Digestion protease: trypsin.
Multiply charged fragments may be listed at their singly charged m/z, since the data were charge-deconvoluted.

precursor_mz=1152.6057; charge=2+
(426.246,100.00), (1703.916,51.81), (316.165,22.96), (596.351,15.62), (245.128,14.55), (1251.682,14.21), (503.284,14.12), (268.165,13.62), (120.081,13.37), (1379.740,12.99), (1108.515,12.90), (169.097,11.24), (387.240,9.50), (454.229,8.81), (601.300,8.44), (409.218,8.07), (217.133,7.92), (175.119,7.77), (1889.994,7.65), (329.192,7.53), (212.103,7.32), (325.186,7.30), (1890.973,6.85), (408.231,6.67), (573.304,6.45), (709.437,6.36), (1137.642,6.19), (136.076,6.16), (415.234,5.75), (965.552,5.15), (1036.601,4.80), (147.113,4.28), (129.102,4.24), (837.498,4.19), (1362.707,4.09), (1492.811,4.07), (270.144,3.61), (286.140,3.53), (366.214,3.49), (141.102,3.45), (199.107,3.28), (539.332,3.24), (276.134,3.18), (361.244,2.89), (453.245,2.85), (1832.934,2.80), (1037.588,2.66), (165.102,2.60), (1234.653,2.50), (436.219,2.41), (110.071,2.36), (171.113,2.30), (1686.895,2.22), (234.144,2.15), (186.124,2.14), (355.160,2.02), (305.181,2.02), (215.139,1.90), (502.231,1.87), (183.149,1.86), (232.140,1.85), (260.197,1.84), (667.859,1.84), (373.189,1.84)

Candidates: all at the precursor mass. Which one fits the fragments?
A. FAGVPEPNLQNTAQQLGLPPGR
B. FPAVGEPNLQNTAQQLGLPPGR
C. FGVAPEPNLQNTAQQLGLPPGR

Pick B, FPAVGEPNLQNTAQQLGLPPGR. Counting the matched b and y ions gives 18 for A, 20 for B and 17 for C.

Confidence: near certain
Peak identities: 175.119 -> y1, 232.140 -> y2, 329.192 -> y3, 426.246 -> y4, 539.332 -> y5, 596.351 -> y6, 709.437 -> y7, 837.498 -> y8, 965.552 -> y9, 1036.601 -> y10, 1137.642 -> y11, 1251.682 -> y12, 1379.740 -> y13, 1492.811 -> y14, 1703.916 -> y16, 1889.994 -> y18, 245.128 -> b2, 316.165 -> b3, 415.234 -> b4, 601.300 -> b6, 409.218 -> y4-NH3, 1234.653 -> y12-NH3, 1362.707 -> y13-NH3, 1686.895 -> y16-NH3, 217.133 -> a2, 387.240 -> a4, 573.304 -> a6, 141.102 -> int PA-CO, 169.097 -> int PA, 171.113 -> int AV, 212.103 -> int PN, 268.165 -> int PAV, 286.140 -> int VGE, 325.186 -> int PNL, 453.245 -> int PNLQ, 454.229 -> int EPNL, 120.081 -> imm F